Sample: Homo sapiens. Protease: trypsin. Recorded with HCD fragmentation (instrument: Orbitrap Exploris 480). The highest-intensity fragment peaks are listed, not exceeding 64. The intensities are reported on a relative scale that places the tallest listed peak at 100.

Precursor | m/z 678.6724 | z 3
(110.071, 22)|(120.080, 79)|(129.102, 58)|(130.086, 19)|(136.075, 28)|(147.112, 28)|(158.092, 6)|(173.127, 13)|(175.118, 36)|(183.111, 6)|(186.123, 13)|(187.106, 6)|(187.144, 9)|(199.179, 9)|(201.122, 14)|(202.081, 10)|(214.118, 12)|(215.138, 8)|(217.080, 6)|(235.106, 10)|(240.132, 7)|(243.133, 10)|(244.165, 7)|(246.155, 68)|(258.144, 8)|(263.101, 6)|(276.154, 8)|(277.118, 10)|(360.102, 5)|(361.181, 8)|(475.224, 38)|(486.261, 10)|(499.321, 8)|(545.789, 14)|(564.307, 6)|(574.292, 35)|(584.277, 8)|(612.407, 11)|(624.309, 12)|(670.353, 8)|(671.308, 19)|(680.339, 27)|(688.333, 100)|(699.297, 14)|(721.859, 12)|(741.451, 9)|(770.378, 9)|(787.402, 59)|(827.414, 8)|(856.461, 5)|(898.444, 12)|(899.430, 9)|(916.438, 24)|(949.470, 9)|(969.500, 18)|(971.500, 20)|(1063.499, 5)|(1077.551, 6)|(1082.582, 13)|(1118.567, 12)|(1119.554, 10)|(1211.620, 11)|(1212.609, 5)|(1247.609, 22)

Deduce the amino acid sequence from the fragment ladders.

The precursor is at m/z 678.6724, its charge is 3+, and its neutral mass is 2032.995 Da.

y ladder as read from the C-terminus, with water plus a proton (19.018) as the base:
y1 175.118: +156.100 = R
y2 246.155: +71.037 = A
y3 361.181: +115.026 = D
y4 475.224: +114.043 = N
y5 574.292: +99.068 = V
y6 688.333: +114.041 = N
y7 787.402: +99.069 = V
y8 916.438: +129.036 = E
From the final y ion to the full peptide (MH+): 1117.56 = a gap, not read here

Beginning at a proton (1.007), read the b ions from the N-terminus:
b? 499.321: +498.314 = a gap, not read here
b? 612.407: +113.086 = L/I
b? 741.451: +129.044 = E
b? 971.500: +230.049 = a mass that would fit D + D
b? 1118.567: +147.067 = F
b? 1247.609: +129.042 = E

From these steps alone: [gap 498.314]LE[gap 230.049]FEVNVNDAR. Leu and Ile weigh the same, so both are written L.

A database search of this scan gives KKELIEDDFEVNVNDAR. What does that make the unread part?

KKEL accounts for the 498.314 gap (calc. 498.317).
DD accounts for the 230.049 gap (calc. 230.054).
Its calculated mass is 2033.007 Da, and the precursor gives 2032.995.

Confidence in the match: 0.99
Annotation:
ion	m/z
Imm-F	120.080
b2++	129.102
y1-NH3	158.092
y1	175.118
int(VN-CO)	186.123
int(VN)	214.118
int(EL-CO)	215.138
int(DF-CO)	235.106
int(KE-H2O)	240.132
int(EL)	243.133
y2	246.155
int(KE)	258.144
int(DF)	263.101
int(FE)	277.118
int(EDD)	360.102
y3	361.181
y4	475.224
b4	499.321
y5	574.292
b5	612.407
b10++	624.309
y6-NH3	671.308
y6	688.333
b12-H2O++	721.859
b6	741.451
y7-NH3	770.378
y7	787.402
y8	916.438
b8	971.500
b9	1118.567
b10	1247.609